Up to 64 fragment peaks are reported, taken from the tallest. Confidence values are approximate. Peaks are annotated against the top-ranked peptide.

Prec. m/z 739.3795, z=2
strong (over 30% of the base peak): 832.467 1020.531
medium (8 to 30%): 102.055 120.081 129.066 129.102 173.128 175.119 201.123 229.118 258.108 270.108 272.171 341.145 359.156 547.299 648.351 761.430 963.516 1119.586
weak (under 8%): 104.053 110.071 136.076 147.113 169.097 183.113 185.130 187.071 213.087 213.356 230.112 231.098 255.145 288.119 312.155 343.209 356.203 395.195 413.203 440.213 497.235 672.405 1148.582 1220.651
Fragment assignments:
102.055 → Imm-E
104.053 → Imm-M
120.081 → Imm-F
129.066 → b2
169.097 → internal-AP
173.128 → internal-TV-CO
175.119 → y1
183.113 → internal-TV-H2O
185.130 → internal-AL
187.071 → internal-GE
201.123 → internal-TV
213.087 → internal-ET-H2O
230.112 → a3
231.098 → internal-ET
255.145 → y2-NH3
258.108 → b3
270.108 → internal-GET-H2O
272.171 → y2
288.119 → internal-GET
341.145 → b4-H2O
343.209 → y3
359.156 → b4
440.213 → b5-H2O
497.235 → b6-H2O
547.299 → y5
648.351 → y6
761.430 → y7
832.467 → y8
963.516 → y9
1020.531 → y10
1119.586 → y11
1220.651 → y12
Assignment: AGETVGMALTGFAPR
Confidence in the match: secure
PTMs: none; Chemical formula: C64H104N18O20S; Intensity explained: 87%; Backbone bonds with an ion: 12 of 14; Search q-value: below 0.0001

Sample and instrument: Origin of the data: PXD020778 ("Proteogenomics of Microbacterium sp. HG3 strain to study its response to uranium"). In terms of species, the sample is from Microbacterium sp. Digest: trypsin. Mass spectrometer used: Q Exactive HF.